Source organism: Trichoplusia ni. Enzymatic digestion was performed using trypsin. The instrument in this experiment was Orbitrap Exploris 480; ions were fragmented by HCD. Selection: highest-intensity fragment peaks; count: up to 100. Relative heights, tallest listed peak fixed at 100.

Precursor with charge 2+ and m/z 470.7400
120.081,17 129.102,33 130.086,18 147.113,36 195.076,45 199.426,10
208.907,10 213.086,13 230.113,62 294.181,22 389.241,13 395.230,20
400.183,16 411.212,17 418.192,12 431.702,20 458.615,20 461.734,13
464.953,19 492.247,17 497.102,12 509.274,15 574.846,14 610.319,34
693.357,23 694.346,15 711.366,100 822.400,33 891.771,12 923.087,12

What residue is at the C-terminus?
K, lysine.

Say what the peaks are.
147.11 y(1) | 294.18 y(2) | 395.23 y(3) | 509.27 y(4) | 610.32 y(5) | 711.37 y(6) | 230.11 b(2) | 129.10 y(1)-H2O | 130.09 y(1)-NH3 | 492.25 y(4)-NH3 | 693.36 y(6)-H2O | 694.35 y(6)-NH3 | 822.40 y(7)-NH3 | 411.21 y(7)-H2O^2+ | 213.09 b(2)-NH3 | 461.73 p-H2O^2+ | 418.19 internal-TTNT | 120.08 F immonium

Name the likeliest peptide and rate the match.
TQTTNTFK
Probability correct: 99%

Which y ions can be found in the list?
y1, y2, y3, y4, y5 and y6.